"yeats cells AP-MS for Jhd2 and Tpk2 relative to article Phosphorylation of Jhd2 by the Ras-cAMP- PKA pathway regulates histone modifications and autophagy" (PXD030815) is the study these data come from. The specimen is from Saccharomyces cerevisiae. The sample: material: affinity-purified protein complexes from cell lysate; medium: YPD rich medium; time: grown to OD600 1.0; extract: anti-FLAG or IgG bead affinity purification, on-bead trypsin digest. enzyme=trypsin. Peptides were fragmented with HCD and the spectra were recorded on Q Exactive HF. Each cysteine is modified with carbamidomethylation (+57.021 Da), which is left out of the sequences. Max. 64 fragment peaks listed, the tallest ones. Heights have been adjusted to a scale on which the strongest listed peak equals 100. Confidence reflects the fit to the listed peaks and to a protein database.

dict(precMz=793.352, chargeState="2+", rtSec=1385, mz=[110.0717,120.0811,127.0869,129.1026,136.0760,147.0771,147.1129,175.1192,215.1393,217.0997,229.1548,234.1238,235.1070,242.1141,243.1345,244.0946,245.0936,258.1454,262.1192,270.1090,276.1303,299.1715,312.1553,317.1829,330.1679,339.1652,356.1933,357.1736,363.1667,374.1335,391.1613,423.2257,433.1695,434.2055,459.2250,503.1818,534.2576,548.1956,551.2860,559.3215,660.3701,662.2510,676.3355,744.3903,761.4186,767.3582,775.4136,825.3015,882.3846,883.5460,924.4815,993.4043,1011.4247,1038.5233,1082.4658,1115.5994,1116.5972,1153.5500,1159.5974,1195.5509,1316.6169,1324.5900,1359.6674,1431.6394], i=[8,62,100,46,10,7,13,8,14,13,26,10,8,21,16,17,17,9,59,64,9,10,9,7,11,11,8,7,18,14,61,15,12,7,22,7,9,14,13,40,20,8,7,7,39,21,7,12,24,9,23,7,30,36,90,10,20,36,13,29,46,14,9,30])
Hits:
#1 FNEIAEDSEQFEK: almost certain, 99%
PTMs: none; Explained intensity: 40%; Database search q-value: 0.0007; Stretches of unproven order: F1-N2, S8-E9, F11-E12
Fragment ions: 120.0811 (immonium F) | 129.1026 (y1-H2O) | 147.1129 (y1) | 234.1238 (a2) | 245.0936 (b2-NH3) | 258.1454 (y2-H2O) | 262.1192 (b2) | 363.1667 (a3) | 374.1335 (b3-NH3) | 391.1613 (b3) | 423.2257 (y3) | 534.2576 (y4-NH3) | 551.2860 (y4) | 767.3582 (y6) | 882.3846 (y7) | 1011.4247 (y8) | 1082.4658 (y9) | 1195.5509 (y10) | 1324.5900 (y11)